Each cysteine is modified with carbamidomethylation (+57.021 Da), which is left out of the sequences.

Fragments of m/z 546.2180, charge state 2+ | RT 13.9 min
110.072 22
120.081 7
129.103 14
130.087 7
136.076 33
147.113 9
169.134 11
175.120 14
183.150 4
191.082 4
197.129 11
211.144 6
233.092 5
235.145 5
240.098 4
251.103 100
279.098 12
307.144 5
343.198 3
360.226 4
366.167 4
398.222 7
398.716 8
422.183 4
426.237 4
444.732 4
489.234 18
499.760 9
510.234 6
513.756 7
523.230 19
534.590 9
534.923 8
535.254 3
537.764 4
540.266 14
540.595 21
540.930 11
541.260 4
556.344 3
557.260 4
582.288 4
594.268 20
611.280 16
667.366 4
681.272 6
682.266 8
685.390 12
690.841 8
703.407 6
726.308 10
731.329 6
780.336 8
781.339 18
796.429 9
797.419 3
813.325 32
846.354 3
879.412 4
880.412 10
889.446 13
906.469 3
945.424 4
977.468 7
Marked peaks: 175.12 = y1 +R, 510.23 = y4 +GYD, 611.28 = y5 +T, 726.31 = y6 +D, 279.10 = b2 +DY, 251.10 = a2, 136.08 = immonium Y
Interpretation: DYSDTGYDR - 99%
Molecular formula: C45H62N12O20; Precursor mass error: +1.0 ppm; Intensity explained: 29%; Cleavages seen: 5 of 8; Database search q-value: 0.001; Protein: Uncharacterized protein (LOC108180725, A0AC58HPV3); Protein positions: 127-135; Organism: Danio rerio; Precursor neutral mass: 1090.421 Da

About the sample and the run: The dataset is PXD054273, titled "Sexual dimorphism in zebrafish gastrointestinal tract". Species sampled: Danio rerio. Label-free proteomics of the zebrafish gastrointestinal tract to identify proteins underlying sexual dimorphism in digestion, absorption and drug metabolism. Conditions of this sample: material: gastrointestinal tract. The digesting enzyme was trypsin. Recorded with HCD fragmentation (instrument: Q Exactive HF).